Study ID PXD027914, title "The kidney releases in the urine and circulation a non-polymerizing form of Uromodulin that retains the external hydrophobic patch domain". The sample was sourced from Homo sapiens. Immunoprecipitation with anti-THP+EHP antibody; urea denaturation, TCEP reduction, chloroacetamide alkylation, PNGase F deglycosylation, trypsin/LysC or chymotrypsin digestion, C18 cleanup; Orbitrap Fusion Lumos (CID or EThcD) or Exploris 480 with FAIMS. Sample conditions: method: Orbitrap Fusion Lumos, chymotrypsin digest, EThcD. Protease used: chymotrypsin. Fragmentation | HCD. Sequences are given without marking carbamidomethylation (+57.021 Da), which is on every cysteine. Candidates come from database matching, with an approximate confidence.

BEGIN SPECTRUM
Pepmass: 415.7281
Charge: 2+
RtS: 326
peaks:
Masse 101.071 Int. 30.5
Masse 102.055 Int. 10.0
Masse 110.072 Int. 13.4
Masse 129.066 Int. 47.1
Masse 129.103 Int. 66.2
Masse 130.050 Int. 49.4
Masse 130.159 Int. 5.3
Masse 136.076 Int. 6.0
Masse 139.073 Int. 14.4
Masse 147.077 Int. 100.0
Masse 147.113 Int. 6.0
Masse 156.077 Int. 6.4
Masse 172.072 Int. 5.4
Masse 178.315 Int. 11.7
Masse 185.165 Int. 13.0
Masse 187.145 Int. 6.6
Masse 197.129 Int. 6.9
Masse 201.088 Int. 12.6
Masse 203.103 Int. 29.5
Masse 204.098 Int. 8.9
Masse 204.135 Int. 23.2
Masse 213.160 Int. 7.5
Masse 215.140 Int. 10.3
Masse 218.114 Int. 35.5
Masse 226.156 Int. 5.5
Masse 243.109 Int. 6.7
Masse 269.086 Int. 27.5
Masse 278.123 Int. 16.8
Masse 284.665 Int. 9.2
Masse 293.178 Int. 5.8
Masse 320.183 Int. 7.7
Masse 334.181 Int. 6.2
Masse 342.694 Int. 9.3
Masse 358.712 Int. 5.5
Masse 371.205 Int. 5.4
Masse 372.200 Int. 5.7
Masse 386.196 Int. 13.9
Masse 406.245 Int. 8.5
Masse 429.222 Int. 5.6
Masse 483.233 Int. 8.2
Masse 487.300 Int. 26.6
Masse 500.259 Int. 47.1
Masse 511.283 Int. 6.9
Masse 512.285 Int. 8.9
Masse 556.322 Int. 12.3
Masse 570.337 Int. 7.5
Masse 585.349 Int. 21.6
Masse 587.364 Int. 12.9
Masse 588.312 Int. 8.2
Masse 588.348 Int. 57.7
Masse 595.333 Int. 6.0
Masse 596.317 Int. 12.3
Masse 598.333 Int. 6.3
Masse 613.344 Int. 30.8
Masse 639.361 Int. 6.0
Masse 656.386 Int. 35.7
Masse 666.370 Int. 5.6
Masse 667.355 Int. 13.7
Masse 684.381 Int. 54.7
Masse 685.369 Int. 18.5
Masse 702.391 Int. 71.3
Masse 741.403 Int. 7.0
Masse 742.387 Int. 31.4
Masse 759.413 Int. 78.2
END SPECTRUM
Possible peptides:
#1 AGNTRIAQ - 99%
Formula: C33H59N13O12
Calculated mass: 829.4406 Da
Mass error: +1.2 ppm
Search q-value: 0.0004
Protein: Vasorin (VASN, Q6EMK4)
Location: 247-254
Taxon: Homo sapiens
Measured neutral mass: 829.442 Da
Cleavage: one end was not made by the enzyme
Peak labels:
m/z 101.071: a(2)
m/z 129.066: b(2)
m/z 130.050: y(1)-17
m/z 147.077: y(1)
m/z 172.072: int. GN
m/z 201.088: y(2)-17
m/z 218.114: y(2)
m/z 243.109: b(3)
m/z 334.181: b(7)-17(2+)
m/z 342.694: b(7)(2+)
m/z 371.205: y(7)-18(2+)
m/z 372.200: int. NTR
m/z 429.222: int. GNTR
m/z 483.233: b(5)-17
m/z 487.300: y(4)
m/z 500.259: b(5)
m/z 570.337: y(5)-18
m/z 585.349: a(6)
m/z 588.348: y(5)
m/z 595.333: b(6)-18
m/z 596.317: b(6)-17
m/z 613.344: b(6)
m/z 656.386: a(7)
m/z 666.370: b(7)-18
m/z 667.355: b(7)-17
m/z 684.381: b(7)
m/z 685.369: y(6)-17
m/z 702.391: y(6)
m/z 741.403: y(7)-18
m/z 742.387: y(7)-17
m/z 759.413: y(7)